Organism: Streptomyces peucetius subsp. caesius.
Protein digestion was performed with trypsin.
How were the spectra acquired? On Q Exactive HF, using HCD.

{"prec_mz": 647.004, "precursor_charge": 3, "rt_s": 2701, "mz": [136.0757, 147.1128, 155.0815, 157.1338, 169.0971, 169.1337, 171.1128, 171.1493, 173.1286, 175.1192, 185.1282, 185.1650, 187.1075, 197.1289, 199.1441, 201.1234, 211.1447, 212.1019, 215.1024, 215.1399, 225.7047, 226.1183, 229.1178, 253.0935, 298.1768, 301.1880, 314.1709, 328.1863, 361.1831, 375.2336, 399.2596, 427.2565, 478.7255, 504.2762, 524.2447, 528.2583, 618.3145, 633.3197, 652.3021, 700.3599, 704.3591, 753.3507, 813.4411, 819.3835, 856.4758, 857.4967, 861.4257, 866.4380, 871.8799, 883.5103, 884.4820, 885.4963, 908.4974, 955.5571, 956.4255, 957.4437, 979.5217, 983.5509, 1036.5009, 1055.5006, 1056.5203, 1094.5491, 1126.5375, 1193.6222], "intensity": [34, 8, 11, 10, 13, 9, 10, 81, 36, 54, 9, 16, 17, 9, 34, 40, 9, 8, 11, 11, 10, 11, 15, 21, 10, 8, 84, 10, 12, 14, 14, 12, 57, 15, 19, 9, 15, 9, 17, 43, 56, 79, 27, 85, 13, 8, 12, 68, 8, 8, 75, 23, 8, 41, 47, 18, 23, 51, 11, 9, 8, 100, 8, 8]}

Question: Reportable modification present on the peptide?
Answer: Nope.

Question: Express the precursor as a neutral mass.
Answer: Mass (neutral) 1937.990 Da, computed as (m/z − 1.00728) × 3.

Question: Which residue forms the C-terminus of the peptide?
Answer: Arginine (R).

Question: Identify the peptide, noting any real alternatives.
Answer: ERLTAELAVHDAEESLR
How sure: high

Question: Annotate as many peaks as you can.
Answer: y7+ 819.3835, b8+ 884.4820, y8++ 478.7255, y6+ 704.3591, y1+ 175.1192, b9+ 983.5509, b6+ 700.3599, a9+ 955.5571, b7+ 813.4411, b11++ 618.3145, y4+ 504.2762, y3+ 375.2336, y9+ 1055.5006, y9++ 528.2583, y5+ 633.3197, y10+ 1126.5375
Another precursor seems to contribute: VVDILTQYGER (2+), giving b2+ 199.1441, b3+ 314.1709, y3+ 361.1831, b4+ 427.2565, y4+ 524.2447, y5+ 652.3021, y6+ 753.3507, y7+ 866.4380, y8+ 979.5217, y9+ 1094.5491